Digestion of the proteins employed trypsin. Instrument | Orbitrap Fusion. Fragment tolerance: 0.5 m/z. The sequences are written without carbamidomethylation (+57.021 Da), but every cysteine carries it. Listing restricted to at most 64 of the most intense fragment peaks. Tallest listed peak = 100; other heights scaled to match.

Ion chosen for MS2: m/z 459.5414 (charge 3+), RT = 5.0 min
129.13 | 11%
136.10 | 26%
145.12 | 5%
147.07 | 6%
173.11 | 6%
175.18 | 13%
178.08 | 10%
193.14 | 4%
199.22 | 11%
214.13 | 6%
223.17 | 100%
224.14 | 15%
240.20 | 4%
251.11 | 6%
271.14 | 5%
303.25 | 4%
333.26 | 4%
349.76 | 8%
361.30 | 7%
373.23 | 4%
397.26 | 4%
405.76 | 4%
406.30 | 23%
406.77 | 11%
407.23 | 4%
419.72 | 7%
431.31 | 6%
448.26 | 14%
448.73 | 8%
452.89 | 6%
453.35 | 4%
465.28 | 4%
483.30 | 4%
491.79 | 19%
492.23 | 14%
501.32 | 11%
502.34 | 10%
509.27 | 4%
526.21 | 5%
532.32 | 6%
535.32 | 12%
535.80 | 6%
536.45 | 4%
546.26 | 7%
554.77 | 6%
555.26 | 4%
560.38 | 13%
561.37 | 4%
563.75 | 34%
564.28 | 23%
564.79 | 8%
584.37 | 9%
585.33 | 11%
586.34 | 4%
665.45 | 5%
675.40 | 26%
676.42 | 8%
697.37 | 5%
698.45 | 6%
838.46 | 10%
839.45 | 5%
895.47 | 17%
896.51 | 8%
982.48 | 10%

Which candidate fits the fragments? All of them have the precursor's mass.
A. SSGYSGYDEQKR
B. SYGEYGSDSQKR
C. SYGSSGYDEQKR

Option C, SYGSSGYDEQKR. Match counts for b and y ions: 11 for A, 6 for B and 14 for C.

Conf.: confident
Fragment assignments:
136.10: Y immonium
175.18: y1
223.17: a2
251.11: b2
303.25: y2
419.72: y6++
431.31: y3
448.26: y7++
491.79: y8++
535.32: y9++
560.38: y4
561.37: y4 13C
563.75: y10++
675.40: y5
676.42: y5 13C
838.46: y6
839.45: y6 13C
895.47: y7
896.51: y7 13C
982.48: y8